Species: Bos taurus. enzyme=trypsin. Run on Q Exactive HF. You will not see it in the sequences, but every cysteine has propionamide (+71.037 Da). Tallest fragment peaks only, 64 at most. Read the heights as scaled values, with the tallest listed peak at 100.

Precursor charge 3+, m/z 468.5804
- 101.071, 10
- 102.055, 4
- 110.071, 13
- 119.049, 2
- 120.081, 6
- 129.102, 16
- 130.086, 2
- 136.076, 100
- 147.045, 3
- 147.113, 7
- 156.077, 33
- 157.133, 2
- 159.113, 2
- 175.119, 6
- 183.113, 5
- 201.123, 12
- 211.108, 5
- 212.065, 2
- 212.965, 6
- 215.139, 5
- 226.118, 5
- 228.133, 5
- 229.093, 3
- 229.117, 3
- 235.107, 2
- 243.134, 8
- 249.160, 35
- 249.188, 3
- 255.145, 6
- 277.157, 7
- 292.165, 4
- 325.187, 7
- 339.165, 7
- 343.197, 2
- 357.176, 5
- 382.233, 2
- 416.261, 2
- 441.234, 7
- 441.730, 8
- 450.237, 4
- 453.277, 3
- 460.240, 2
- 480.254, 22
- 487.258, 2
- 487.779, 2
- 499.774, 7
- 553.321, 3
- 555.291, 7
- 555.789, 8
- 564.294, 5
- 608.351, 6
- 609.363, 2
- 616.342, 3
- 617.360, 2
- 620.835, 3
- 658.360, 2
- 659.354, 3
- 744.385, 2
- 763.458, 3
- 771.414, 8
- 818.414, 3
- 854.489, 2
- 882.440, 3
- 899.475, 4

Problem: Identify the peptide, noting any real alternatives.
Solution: YLEVQYKPQVH
Match probability: 0.99
Close rivals: none close

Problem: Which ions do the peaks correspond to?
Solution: immonium Y 136.08; a2 249.16; y1 156.08; y4 480.25; immonium H 110.07; EV-CO internal 201.12; immonium Q 101.07; y9-NH3 2+ 555.79; LE internal 243.13; y7-NH3 2+ 441.73; y6 771.41; b2 277.16; y9-H2O 2+ 555.29; PQV internal 325.19; y8 2+ 499.77; EVQ-H2O internal 339.17; y2 255.15; y5 608.35; EV-H2O internal 211.11; PQ internal 226.12; VQ internal 228.13; LE-CO internal 215.14; y9 2+ 564.29; EVQ internal 357.18; YK internal 292.17; immonium E 102.06; y7 899.48; y7 2+ 450.24; y10 2+ 620.84; y7-NH3 882.44; EV internal 229.12; b4-H2O 487.26

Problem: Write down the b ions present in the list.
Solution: b2.